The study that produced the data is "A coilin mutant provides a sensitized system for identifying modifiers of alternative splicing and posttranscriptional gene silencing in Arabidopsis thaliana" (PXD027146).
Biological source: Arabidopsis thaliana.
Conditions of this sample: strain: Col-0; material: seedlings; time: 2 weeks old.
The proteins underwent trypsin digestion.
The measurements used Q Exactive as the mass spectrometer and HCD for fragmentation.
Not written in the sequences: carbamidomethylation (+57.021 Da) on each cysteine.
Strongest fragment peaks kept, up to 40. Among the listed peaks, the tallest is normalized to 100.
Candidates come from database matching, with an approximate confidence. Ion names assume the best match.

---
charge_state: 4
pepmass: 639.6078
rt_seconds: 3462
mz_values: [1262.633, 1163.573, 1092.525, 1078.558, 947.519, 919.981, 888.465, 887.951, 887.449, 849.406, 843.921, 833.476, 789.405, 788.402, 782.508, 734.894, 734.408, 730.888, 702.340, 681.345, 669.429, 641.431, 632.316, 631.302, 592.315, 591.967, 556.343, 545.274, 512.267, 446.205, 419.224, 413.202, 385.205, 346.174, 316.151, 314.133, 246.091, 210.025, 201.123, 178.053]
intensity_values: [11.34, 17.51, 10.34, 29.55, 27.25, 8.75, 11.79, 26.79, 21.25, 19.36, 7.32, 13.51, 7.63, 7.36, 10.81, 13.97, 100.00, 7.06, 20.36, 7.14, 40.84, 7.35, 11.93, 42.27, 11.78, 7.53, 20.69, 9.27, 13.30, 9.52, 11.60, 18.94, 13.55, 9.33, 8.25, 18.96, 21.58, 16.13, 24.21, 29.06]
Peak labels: {"314.133": "int PTD", "316.151": "y6²⁺", "385.205": "int VVAD", "413.202": "int PTDV", "419.224": "y4", "512.267": "int PTDVV", "556.343": "b6", "591.967": "y17³⁺", "631.302": "y6", "641.431": "a7", "669.429": "b7", "681.345": "y13²⁺", "702.340": "y7", "730.888": "y14²⁺", "782.508": "b8", "788.402": "y15²⁺", "849.406": "y8", "887.449": "y17²⁺", "887.951": "y17²⁺+i", "1092.525": "y10", "1163.573": "y11", "1262.633": "y12"}
Leading candidate: AKGVSLLLPTDVVVADKFAPDANSK
P(correct): 0.99
Runners-up: none in contention
Mods: none; Mass error: +0.6 ppm; Intensity explained: 50%; Bond coverage: 13 of 24; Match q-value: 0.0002; Protein match: Phosphoglycerate kinase 1, chloroplastic (PGK1, Q9LD57); Residues: 335-359; Species: Arabidopsis thaliana; Neutral mass: 2554.402 Da; Order not fixed by the main ion series: A1-L6, P9-T10, D16-K17, P20-D21, A22-K25
Probably mixed in: SLMNVPFTLEK (2+), giving b2 201.123, b4 446.205, b5 545.274, y6 734.408, y7 833.476, y8 947.519, y9 1078.558